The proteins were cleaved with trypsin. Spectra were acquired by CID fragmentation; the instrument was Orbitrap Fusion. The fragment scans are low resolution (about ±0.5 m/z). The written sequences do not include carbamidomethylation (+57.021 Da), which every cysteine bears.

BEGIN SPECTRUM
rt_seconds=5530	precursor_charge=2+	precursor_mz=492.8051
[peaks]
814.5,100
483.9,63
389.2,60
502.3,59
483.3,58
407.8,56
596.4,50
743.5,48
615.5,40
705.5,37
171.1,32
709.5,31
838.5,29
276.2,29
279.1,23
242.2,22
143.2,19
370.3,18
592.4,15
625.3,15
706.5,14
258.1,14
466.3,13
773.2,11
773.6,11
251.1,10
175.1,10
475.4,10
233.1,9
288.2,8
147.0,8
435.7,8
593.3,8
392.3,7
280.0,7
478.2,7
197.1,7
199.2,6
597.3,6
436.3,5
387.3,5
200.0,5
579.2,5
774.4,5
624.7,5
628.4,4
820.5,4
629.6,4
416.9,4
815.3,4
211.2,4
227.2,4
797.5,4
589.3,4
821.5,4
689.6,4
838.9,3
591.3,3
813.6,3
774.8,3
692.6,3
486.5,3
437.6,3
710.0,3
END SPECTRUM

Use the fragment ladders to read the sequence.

Precursor neutral mass is 983.596 Da (m/z 492.8051, charge state 2+).

y ladder, starting at 19.018 for water plus a proton, read from the C-terminus:
y1 147.0: +128.0 = K/Q
y2 276.2: +129.2 = E
y3 389.2: +113.0 = L/I
y4 502.3: +113.1 = L/I
y5 615.5: +113.2 = L/I
y6 743.5: +128.0 = K/Q
y7 814.5: +71.0 = A
Final y -> MH+: 170.1 = a gap that could be A + V, or G + L/I

Stepping through the b ions from the N-terminus, beginning from a proton (1.007):
b2 171.1: +170.1 = a gap that could be A + V, or G + L/I
b3 242.2: +71.1 = A
b4 370.3: +128.1 = K/Q
b5 483.3: +113.0 = L/I
b6 596.4: +113.1 = L/I
b7 709.5: +113.1 = L/I
b8 838.5: +129.0 = E
The gap from the last b ion to the whole peptide (MH+, less water) is 128.1, which corresponds to K/Q

Partial sequence: [170.1]A(K/Q)LLLE(K/Q). I and L are not distinguished.

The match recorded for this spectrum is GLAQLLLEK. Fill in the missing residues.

170.1 Da is GL, whose residues add up to 170.106.
Total: 983.602 Da calculated, 983.596 Da from the precursor.

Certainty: 0.99
Assignments: 143.2 = a2; 147.0 = y1; 171.1 = b2; 242.2 = b3; 258.1 = y2-H2O; 276.2 = y2; 370.3 = b4; 389.2 = y3; 407.8 = y7^2; 466.3 = b5-NH3; 483.3 = b5; 483.9 = parent-H2O^2; 502.3 = y4; 596.4 = b6; 615.5 = y5; 709.5 = b7; 743.5 = y6; 797.5 = y7-NH3; 814.5 = y7; 820.5 = b8-H2O; 838.5 = b8